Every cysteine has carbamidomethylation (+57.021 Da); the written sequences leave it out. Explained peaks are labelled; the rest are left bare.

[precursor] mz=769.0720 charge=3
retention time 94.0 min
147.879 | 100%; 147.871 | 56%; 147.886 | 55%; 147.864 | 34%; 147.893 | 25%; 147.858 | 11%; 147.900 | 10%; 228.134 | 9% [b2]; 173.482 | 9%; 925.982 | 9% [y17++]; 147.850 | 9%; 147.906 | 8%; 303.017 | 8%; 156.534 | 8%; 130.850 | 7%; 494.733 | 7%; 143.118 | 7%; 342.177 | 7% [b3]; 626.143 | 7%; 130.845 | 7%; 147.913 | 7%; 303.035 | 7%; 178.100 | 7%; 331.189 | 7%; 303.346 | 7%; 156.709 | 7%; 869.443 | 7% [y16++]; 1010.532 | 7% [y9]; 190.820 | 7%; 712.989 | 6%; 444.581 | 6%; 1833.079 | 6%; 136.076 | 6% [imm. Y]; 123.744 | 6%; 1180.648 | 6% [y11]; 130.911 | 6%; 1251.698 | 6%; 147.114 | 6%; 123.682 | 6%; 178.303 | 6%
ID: VQNILIDDDVAVKDSLYTAGR - 90%
Modified residues: none
Molecular formula: C100H165N27O35
Explained intensity: 10%
Cleavages seen: 6 of 20
Organism: Nitratidesulfovibrio vulgaris
Neutral mass: 2304.194 Da

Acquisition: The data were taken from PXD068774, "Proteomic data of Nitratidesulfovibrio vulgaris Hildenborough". Species of origin: Nitratidesulfovibrio vulgaris str. Hildenborough. Conditions of this sample: strain: Hildenborough DSM 644; material: whole cell pellet; treatment: no sulfamethoxazole; dose: 0 µM; medium: hydrogen, acetate, sulfate; time: day 31, late stationary phase; extract: tryptic digest of crude extract. Protease for the digest: trypsin. Tandem mass spectra were obtained on Orbitrap Fusion by means of HCD fragmentation.